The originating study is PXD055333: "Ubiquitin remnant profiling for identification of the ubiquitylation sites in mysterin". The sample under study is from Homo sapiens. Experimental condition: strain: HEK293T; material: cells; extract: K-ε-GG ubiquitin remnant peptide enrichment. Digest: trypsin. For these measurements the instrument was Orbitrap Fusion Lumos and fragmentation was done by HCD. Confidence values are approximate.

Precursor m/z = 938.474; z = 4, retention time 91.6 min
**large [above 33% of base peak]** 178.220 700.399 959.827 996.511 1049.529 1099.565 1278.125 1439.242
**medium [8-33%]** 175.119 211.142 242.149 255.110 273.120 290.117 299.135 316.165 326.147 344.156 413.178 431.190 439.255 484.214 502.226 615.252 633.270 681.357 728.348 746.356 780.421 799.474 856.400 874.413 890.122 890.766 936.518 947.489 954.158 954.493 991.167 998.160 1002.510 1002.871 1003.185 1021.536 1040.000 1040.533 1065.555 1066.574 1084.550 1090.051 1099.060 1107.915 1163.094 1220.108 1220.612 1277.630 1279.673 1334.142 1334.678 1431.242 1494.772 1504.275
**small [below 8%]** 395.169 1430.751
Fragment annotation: 175.119 y1 +R, 700.399 y6, 799.474 y7 +V, 936.518 y8 +H, 1065.555 y9 +E, 947.489 y15 2+, 1049.529 y17 2+ +GF, 1099.060 y18 2+ +V, 1163.094 y19 2+ +Q, 1220.108 y20 2+ +N, 1277.630 y21 2+ +D, 1439.242 y24 2+ +PLL, 959.827 y24 3+, 1002.510 y25 3+ +Q, 273.120 b4, 344.156 b5 +A, 431.190 b6 +S, 502.226 b7 +A, 633.270 b8 +M, 746.356 b9 +L, 874.413 b10 +Q, 1084.550 b12 +PL, 1040.533 y17-H2O 2+, 1090.051 y18-H2O 2+, 1494.772 y25-NH3 2+, 255.110 b4-H2O, 326.147 b5-H2O, 413.178 b6-H2O, 484.214 b7-H2O, 615.252 b8-H2O, 728.348 b9-H2O, 856.400 b10-H2O, 316.165 a5, 242.149 internal-LQ, 290.117 internal-SAM, 439.255 internal-PLLD, 681.357 internal-PLLDNQ, 1099.565 y18 2+ M+1, 1278.125 y21 2+ M+1
Best hit: AGGSASAMLQPLLDNQVGFK[+114.0429]NMQNVEHVPLSLDR
Confidence: 99%
Could also be: none close
PTMs: a diglycine remnant of ubiquitin on K20
Chemical formula: C160H260N48O52S2
Share of listed intensity explained: 66%
Cleavages seen: 19 of 33
Protein match: Proteasome subunit beta type-1 (PSMB1, P20618)
Protein positions: 165-198
Measured neutral mass: 3749.867 Da